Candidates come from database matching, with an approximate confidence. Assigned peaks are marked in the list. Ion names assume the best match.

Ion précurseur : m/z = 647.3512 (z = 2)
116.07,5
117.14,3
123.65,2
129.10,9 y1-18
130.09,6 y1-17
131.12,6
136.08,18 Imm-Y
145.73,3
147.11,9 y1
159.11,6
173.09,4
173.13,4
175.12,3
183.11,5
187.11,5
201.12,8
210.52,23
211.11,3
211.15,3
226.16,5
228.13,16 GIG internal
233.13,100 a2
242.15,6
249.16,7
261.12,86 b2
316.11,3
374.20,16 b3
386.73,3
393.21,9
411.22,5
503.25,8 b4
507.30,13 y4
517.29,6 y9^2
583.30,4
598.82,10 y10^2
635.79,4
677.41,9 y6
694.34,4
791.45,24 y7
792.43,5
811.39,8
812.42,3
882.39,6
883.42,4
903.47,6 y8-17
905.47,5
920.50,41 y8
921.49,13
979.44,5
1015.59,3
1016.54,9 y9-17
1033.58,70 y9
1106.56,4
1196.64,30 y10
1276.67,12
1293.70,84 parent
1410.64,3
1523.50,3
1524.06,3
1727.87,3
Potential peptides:
1. PYLENGIGFRK (99%)
PTMs: none; Calculated mass: 1292.6877 Da; Matched intensity: 73%; Bonds covered: 7 of 10; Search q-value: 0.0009; Protein's organism: Bacillus subtilis; Measured neutral mass: 1292.688 Da

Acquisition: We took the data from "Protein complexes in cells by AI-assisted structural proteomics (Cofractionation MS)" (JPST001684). The sample was obtained from Bacillus subtilis subsp. subtilis str. 168. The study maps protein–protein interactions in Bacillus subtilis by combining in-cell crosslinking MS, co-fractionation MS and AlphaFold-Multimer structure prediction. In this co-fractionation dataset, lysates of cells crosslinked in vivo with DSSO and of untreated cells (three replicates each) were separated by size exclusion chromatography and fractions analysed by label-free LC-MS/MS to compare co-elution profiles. The sample: strain: 168. Digest: trypsin. Which instrument? Q Exactive.